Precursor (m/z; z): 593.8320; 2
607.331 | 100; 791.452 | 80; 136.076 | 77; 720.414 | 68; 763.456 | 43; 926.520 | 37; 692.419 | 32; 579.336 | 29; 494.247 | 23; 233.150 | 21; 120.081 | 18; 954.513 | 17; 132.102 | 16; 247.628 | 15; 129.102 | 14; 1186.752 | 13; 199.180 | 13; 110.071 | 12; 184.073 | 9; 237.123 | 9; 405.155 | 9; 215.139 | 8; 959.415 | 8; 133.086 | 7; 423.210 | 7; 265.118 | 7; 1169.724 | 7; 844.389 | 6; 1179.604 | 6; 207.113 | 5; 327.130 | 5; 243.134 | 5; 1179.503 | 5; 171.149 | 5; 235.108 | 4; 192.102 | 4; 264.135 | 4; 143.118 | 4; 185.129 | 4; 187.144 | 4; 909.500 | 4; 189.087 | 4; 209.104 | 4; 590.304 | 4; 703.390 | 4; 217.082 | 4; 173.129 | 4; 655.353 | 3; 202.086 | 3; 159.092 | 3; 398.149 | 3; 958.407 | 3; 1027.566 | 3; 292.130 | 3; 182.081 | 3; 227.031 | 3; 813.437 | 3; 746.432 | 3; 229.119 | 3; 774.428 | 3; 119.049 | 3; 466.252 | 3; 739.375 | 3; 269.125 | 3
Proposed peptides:
  REHALLAYTL, probability 0.99
Modified residues: none; Elemental formula: C54H87N15O15; Precursor mass error: -1.0 ppm; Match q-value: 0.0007; Residues the ladder does not order: R1-H3
Assigned peaks:
| m/z | ion |
|---|---|
| 607.331 | b5 |
| 791.452 | b7 |
| 136.076 | immonium Y |
| 720.414 | b6 |
| 763.456 | a7 |
| 926.520 | a8 |
| 692.419 | a6 |
| 579.336 | a5 |
| 494.247 | b4 |
| 233.150 | y2 |
| 954.513 | b8 |
| 132.102 | y1 |
| 110.071 | immonium H |
| 237.123 | internal YT-28 |
| 215.139 | y2-18 |
| 423.210 | b3 |
| 265.118 | internal YT |
| 207.113 | internal AY-28 |
| 235.108 | internal AY |
| 185.129 | internal AL |
| 209.104 | internal HA |
| 590.304 | b5-17 |
| 703.390 | b6-17 |
| 774.428 | b7-17 |
| 466.252 | a4 |
| 269.125 | b2-17 |

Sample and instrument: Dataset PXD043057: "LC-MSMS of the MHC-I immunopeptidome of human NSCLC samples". Sample species: Homo sapiens. Sample conditions: material: lung tumor tissue; clinical group: non-small cell lung carcinoma; extract: MHC class I immunoprecipitation (W6/32), eluted peptides. The workflow contained no protease digestion step. Tandem mass spectra were obtained on orbitrap.